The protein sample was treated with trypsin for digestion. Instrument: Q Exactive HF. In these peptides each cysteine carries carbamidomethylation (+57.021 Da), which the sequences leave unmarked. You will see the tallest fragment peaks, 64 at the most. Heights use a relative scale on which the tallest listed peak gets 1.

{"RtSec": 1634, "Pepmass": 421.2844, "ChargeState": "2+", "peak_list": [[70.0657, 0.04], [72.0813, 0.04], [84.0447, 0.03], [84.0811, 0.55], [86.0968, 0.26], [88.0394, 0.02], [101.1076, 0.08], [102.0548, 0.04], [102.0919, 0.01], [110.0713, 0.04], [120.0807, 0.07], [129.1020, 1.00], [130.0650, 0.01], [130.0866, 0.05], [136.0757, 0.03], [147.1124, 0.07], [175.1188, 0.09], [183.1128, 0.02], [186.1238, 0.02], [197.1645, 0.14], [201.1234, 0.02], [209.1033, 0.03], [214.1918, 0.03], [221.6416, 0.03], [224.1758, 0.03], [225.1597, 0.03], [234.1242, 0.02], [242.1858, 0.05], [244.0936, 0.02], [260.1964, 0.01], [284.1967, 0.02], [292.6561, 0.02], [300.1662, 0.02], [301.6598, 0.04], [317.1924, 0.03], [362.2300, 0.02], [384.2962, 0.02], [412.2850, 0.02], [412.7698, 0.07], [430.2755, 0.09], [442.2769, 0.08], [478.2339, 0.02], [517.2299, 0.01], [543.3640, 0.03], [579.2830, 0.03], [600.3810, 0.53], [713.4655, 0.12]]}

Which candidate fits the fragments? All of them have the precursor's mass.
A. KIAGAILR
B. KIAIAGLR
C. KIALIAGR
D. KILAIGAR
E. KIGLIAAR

E, which is KIGLIAAR. Count of matched b and y ions: 4 for A, 4 for B, 4 for C, 4 for D and 7 for E.

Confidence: 99%
Peak identities:
m/z 84.08: immonium K-NH3
m/z 86.10: immonium L/I
m/z 101.11: a1+
m/z 175.12: y1+
m/z 214.19: a2+
m/z 224.18: b2-H2O+
m/z 225.16: b2-NH3+
m/z 242.19: b2+
m/z 284.20: internal-IGL
m/z 300.17: y3-NH3+
m/z 317.19: y3+
m/z 412.77: parent-NH3++
m/z 430.28: y4+
m/z 543.36: y5+
m/z 600.38: y6+
m/z 713.47: y7+